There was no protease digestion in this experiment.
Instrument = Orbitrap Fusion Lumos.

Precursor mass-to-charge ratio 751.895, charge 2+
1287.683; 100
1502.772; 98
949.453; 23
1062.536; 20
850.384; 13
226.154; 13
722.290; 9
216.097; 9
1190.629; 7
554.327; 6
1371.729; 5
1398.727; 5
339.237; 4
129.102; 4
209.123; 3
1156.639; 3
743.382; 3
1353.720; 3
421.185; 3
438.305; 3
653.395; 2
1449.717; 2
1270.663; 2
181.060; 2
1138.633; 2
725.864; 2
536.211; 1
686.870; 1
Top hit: SQPKIVKWDRDM
Posterior probability: 0.99
Mods: none
Theoretical neutral mass: 1501.7711 Da
Intensity explained: 91%
Bond coverage: 9 of 11
Protein match: Beta-2-microglobulin (B2M, P61769)
Position in protein: 108-119
Measured neutral mass: 1501.775 Da
Order taken from the database: S1-Q2, R10-D11
Marked peaks: 421.185 = y3 +RDM, 536.211 = y4 +D, 722.290 = y5 +W, 850.384 = y6 +K, 949.453 = y7 +V, 1062.536 = y8 +I, 1190.629 = y9 +K, 1287.683 = y10 +P, 216.097 = b2 +SQ, 554.327 = b5 +PKI, 653.395 = b6 +V, 1353.720 = b11, 1270.663 = y10-NH3, 743.382 = precursor-NH3++, 1502.772 = precursor, 226.154 = internal PK, 339.237 = internal PKI, 438.305 = internal PKIV